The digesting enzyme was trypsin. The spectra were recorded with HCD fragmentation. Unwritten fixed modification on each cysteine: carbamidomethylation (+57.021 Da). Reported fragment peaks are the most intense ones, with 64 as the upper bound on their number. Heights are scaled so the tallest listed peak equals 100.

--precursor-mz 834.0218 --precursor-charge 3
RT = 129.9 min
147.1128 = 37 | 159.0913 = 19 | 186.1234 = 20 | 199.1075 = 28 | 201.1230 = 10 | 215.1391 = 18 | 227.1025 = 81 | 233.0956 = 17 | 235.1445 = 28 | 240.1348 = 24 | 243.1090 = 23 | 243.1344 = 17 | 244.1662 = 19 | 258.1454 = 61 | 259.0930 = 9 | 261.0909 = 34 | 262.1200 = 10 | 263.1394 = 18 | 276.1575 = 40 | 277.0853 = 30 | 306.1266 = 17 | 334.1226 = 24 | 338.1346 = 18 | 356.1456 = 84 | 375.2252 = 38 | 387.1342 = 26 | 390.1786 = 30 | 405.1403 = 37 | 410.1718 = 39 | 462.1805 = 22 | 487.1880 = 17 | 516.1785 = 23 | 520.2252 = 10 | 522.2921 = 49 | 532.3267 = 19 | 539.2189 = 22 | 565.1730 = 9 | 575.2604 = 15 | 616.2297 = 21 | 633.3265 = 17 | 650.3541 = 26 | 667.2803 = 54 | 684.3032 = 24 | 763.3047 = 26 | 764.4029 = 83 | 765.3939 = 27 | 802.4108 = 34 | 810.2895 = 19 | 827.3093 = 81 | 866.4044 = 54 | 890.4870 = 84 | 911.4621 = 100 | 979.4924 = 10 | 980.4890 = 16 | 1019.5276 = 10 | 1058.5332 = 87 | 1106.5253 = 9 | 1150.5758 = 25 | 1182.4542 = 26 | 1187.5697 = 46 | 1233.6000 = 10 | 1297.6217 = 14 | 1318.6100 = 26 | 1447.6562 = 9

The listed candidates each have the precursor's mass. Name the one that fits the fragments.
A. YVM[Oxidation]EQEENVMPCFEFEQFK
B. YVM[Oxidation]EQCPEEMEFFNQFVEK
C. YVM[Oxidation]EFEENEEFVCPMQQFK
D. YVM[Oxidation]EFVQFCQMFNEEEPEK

B, peptide YVM[Oxidation]EQCPEEMEFFNQFVEK. Tally of matched b and y ions: 5 for A, 17 for B, 4 for C and 5 for D.

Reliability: 99%
Annotation:
y1	147.11
y2	276.16
y3	375.23
y4	522.29
y5	650.35
y6	764.40
y7	911.46
y8	1058.53
y9	1187.57
y10	1318.61
y11	1447.66
b2	263.14
b3	410.17
b4	539.22
b5	667.28
b6	827.31
b9	1182.45
y2-H2O	258.15
y5-NH3	633.33
b6-CH4SO	763.30
b6-NH3	810.29
a2	235.14
int PE-CO	199.11
int PE	227.10
int EM-CO	233.10
int NQ	243.11
int EE	259.09
int EM	261.09
int FN	262.12
int M[Oxidation]E	277.09
int PEE-H2O	338.13
int PEE	356.15
int CPE	387.13
int FNQ	390.18
int PEEM	487.19
int CPEE	516.18
int M[Oxidation]EQC	565.17
int PEEME	616.23